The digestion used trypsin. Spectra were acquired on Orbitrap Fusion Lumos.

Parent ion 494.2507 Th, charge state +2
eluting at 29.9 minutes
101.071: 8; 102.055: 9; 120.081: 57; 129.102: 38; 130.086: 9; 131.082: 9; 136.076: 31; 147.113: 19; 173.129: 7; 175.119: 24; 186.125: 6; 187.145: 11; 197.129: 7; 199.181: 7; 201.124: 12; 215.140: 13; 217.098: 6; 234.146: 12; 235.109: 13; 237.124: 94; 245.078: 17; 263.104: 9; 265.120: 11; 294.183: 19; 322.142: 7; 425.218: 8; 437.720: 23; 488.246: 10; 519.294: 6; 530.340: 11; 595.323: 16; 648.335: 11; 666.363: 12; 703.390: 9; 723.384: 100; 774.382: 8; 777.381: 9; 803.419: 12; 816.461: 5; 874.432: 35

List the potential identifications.
TYGAGLYSR [99%]

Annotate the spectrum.
175.119 -> y1; 425.218 -> y3; 595.323 -> y5; 666.363 -> y6; 723.384 -> y7; 265.120 -> b2; 322.142 -> b3; 237.124 -> a2; 136.076 -> Y immonium
Probable second peptide in the scan: FDELTPEESKER, charge 3, m/z 493.91; its peaks: 263.104 -> b2; 519.294 -> y4; 648.335 -> y5; 777.381 -> y6; 874.432 -> y7